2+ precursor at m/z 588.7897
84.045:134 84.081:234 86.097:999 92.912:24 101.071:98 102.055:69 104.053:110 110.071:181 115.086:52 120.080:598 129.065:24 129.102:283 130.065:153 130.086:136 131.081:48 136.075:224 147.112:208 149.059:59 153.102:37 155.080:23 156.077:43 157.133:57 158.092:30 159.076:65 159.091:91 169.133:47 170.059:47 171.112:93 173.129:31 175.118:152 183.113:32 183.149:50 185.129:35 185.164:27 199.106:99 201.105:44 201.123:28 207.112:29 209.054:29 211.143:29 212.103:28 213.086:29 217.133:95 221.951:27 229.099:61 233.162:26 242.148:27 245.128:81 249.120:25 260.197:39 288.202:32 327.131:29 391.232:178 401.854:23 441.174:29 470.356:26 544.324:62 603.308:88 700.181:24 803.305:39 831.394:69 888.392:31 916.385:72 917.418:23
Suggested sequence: TPFPMPDPFK
Confidence in the match: 99%
PTMs: none
Calculated monoisotopic mass: 1175.5685 Da
Share of listed intensity explained: 36%
Bonds covered: 5 of 9
Taxon: Nitrospira moscoviensis
Observed mass: 1175.565 Da
Fragment matches:
* 147.112 = y1
* 391.232 = y3
* 603.308 = y5
* 831.394 = y7
* 199.106 = b2
* 129.102 = y1-H2O
* 130.086 = y1-NH3
* 171.112 = a2
* 441.174 = internal PMPD
* 84.081 = imm(K-NH3)
* 104.053 = imm(M)
* 120.080 = imm(F)

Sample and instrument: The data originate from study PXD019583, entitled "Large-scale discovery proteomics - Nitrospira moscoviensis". The sample comes from Nitrospira moscoviensis. Sample details: run type: fraction series; strain: M-1; genome: NZ_CP011801.1; material: cells; medium: NOB mineral salts medium with nitrite; setting: membrane bioreactor, steady state; extract: soluble protein fraction, high pH reversed-phase fractionated; fraction: high pH fraction 6. The sample was digested using trypsin. These spectra were measured on Q Exactive.